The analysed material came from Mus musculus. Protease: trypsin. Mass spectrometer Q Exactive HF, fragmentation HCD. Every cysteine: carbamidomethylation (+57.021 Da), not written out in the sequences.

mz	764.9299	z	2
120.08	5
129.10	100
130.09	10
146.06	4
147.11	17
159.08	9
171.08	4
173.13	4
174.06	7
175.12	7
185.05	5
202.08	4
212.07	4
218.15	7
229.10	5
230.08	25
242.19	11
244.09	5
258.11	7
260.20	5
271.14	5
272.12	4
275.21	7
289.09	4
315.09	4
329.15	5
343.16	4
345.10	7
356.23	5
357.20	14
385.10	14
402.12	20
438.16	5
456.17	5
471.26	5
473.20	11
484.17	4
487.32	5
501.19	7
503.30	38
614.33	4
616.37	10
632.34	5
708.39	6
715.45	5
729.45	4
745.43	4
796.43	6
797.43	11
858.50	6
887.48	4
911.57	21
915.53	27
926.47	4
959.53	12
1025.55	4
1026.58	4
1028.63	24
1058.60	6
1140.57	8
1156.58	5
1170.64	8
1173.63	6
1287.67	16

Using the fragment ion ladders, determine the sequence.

Since the precursor at m/z 764.9299 has charge 2+, its neutral mass is 1527.845 Da.

With water plus a proton (19.018) as the starting point, the y ladder from the C-terminus reads:
y1 147.11: +128.09 = K
y2 260.20: +113.09 = L/I
y4 487.32: +227.12 = a gap, perhaps A + R, or L/I + N, or Q + V
y5 616.37: +129.05 = E
y6 729.45: +113.08 = L/I
y8 959.53: +230.08 = a gap, perhaps E + T
y9 1058.60: +99.07 = V
y10 1173.63: +115.03 = D
y11 1287.67: +114.04 = N
From the last y ion to the whole peptide (MH+): 241.18 = a gap, perhaps K + L/I

b series, read from the N-terminus, starting from a proton (1.007):
b2 242.19: +241.18 = a gap, perhaps K + L/I
b3 356.23: +114.04 = N
b4 471.26: +115.03 = D
b ion 1156.58: +685.32 = a gap of unknown composition
From the last b ion to the whole peptide (MH+, less water): 354.26 = a gap of unknown composition

Given the precursor mass, the b ion at 1156.58 and the y ion at 487.32 break bonds that are 114.04 apart: N
Given the precursor mass, the b ion at 1156.58 and the y ion at 260.20 break bonds that are 113.08 apart: L/I

The steps fix <241.18>NDV<230.08>LENLLK, where a mass stands for residues that they leave open. I and L are not distinguished.

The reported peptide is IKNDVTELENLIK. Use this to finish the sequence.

- IK: calculated 241.179, observed 241.18
- TE: calculated 230.090, observed 230.08
Its calculated mass is 1527.851 Da, and the precursor gives 1527.845.

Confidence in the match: 99%
Matched peaks: 129.10 = y1-18; 147.11 = y1; 1287.67 = y11; 959.53 = y8; 242.19 = b2; 130.09 = y1-17; 616.37 = y5; 708.39 = y12^2; 1173.63 = y10; 1058.60 = y9; 329.15 = int. NDV; 1156.58 = b10; 471.26 = b4; 487.32 = y4; 260.20 = y2; 356.23 = b3; 729.45 = y6